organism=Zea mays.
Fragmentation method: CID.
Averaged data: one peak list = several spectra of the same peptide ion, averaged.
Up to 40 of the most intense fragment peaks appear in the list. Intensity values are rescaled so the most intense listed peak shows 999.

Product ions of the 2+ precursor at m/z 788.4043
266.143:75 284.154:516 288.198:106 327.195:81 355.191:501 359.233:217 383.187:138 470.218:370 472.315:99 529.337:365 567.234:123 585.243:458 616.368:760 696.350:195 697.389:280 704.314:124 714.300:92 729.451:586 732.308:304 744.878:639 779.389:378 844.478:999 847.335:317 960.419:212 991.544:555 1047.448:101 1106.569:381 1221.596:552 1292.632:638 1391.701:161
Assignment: SPVADDFDLSGLALR
Confidence: secure
Lower-ranked matches: nothing close
Modified residues: none
Elemental formula: C69H110N18O24
Backbone bonds with an ion: 13 of 14
Peaks accounted for: 288.198: y2+, 359.233: y3+, 472.315: y4+, 529.337: y5+, 616.368: y6+, 729.451: y7+, 844.478: y8+, 991.544: y9+, 1106.569: y10+, 1221.596: y11+, 1292.632: y12+, 1391.701: y13+, 696.350: y13++, 744.878: y14++, 284.154: b3+, 355.191: b4+, 470.218: b5+, 585.243: b6+, 732.308: b7+, 847.335: b8+, 960.419: b9+, 1047.448: b10+, 266.143: b3-H2O+, 567.234: b6-H2O+, 714.300: b7-H2O+, 327.195: a4+, 704.314: a7+, 779.389: precursor-H2O++, 383.187: int. PVAD